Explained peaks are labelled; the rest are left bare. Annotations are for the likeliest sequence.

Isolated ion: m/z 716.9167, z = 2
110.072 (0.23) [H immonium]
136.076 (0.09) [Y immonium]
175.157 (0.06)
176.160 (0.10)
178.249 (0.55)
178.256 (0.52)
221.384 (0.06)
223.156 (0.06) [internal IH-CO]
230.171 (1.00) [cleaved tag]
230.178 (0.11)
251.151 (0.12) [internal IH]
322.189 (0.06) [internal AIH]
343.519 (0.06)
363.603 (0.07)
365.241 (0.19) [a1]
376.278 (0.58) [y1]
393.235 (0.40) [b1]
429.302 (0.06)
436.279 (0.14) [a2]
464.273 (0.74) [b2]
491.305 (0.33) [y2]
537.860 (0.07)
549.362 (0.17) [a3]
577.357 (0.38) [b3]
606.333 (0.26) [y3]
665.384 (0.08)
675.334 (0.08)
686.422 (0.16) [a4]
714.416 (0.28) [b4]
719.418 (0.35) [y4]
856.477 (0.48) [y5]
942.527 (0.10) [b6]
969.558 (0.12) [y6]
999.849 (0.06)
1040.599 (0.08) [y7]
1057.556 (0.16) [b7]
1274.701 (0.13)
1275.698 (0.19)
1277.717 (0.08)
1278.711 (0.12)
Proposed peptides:
1) [TMT6plex]-YAIHLDDK[TMT6plex] 0.99
Theoretical neutral mass: 1431.8128 Da
Error: +4.2 ppm
Explained intensity: 73%
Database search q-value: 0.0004
Protein's organism: Desulfitobacterium hafniense
Neutral mass: 1431.819 Da
Order taken from the database: none

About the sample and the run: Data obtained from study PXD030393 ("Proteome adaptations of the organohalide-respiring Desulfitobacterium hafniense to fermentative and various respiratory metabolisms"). Biological source: Desulfitobacterium hafniense DCB-2. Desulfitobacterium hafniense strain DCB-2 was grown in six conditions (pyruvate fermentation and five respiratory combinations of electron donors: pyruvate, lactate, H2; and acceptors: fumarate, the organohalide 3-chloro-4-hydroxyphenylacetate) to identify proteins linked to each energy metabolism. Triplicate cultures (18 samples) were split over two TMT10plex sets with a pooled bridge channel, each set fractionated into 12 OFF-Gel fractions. Sample conditions: strain: DCB-2; material: cells; extract: OFF-Gel peptide fraction; fraction: 04. The digest was prepared with trypsin. The spectra come from Orbitrap Fusion Lumos, and fragmentation was by HCD.